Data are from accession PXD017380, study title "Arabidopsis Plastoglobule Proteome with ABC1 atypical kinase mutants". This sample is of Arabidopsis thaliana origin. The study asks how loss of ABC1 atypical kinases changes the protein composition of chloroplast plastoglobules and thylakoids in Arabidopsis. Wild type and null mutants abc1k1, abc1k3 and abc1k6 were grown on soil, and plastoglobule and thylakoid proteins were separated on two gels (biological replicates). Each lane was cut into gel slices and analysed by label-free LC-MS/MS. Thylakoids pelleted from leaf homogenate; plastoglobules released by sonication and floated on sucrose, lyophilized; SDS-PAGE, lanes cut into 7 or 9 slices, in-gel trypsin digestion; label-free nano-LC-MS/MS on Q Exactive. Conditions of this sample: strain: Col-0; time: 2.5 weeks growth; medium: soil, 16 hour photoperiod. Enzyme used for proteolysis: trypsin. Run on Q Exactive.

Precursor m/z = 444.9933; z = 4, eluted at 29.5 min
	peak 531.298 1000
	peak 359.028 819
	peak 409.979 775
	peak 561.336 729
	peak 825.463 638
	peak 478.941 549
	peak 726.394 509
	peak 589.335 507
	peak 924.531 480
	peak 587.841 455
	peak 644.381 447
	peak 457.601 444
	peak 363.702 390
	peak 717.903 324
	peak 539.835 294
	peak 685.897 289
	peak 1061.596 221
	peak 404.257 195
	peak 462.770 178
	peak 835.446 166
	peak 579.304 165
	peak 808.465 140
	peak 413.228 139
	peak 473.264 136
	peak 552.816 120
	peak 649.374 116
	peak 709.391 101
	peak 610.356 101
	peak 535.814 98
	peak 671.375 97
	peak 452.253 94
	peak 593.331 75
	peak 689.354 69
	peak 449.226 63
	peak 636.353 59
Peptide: NDIM(+15.99)LIHVVHGQGSIK
Match confidence: 99%
Modified residues: oxidation on M4
Mass error: +5.0 ppm
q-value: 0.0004
Protein: ATP synthase protein YMF19 (YMF19, P93303)
Fragment annotation: {"363.702": "y7²⁺", "404.257": "y4", "413.228": "y8²⁺", "462.770": "y9²⁺", "473.264": "internal HVVH", "478.941": "y13³⁺", "531.298": "y10²⁺", "587.841": "y11²⁺", "589.335": "y6", "644.381": "y12²⁺", "709.391": "y13-NH3²⁺", "717.903": "y13²⁺", "726.394": "y7", "825.463": "y8", "924.531": "y9", "1061.596": "y10"}